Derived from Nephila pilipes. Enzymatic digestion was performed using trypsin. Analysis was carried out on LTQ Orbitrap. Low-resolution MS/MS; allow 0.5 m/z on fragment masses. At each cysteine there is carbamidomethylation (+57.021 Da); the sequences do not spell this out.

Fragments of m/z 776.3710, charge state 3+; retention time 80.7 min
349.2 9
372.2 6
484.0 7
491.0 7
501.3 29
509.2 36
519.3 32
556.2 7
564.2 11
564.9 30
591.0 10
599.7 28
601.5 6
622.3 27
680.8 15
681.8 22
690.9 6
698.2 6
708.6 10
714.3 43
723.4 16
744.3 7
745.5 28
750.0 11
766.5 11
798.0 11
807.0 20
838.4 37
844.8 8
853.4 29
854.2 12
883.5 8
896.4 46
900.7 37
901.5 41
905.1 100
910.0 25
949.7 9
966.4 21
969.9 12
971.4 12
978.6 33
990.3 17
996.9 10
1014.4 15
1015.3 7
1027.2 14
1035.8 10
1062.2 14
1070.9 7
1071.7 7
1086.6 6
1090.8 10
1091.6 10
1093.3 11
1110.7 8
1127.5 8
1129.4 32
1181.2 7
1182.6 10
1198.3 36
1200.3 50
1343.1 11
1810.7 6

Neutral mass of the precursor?
The expression (m/z − 1.00728) × 3 evaluates to 2326.091 Da.

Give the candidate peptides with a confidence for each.
SVANFPVGQNIAYQDTICDSK 99%

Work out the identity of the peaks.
{"349.2": "y3 +DSK", "509.2": "y4 +C", "622.3": "y5 +I", "723.4": "y6 +T", "838.4": "y7 +D", "966.4": "y8 +Q", "484.0": "y8^2", "1129.4": "y9 +Y", "1200.3": "y10 +A", "714.3": "y12^2 +NI", "807.0": "y14^2 +GQ", "905.1": "y16^2 +PV", "978.6": "y17^2 +F", "1035.8": "y18^2 +N", "1070.9": "y19^2 +A", "372.2": "b4", "519.3": "b5 +F", "1014.4": "b10", "1127.5": "b11 +I", "564.2": "b11^2", "599.7": "b12^2 +A", "681.8": "b13^2 +Y", "745.5": "b14^2 +Q", "853.4": "b16^2 +DT", "910.0": "b17^2 +I", "990.3": "b18^2 +C", "1090.8": "b20^2 +DS", "491.0": "y4-H2O", "798.0": "y14-H2O^2", "1062.2": "y19-H2O^2", "501.3": "b5-H2O", "698.2": "b7-NH3", "883.5": "b9-NH3", "591.0": "b12-H2O^2", "744.3": "a8", "900.7": "b9 or b17-H2O^2", "969.9": "y17-NH3^2 or y17-H2O^2", "1015.3": "b10+i"}

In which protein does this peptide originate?
SCP domain-containing protein (NPIL_532201, A0A8X6QFI5), residues 47 to 67.

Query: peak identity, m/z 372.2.
The peak at m/z 372.2 comes from b4, that is, the first 4 residues (SVAN), charge 1+.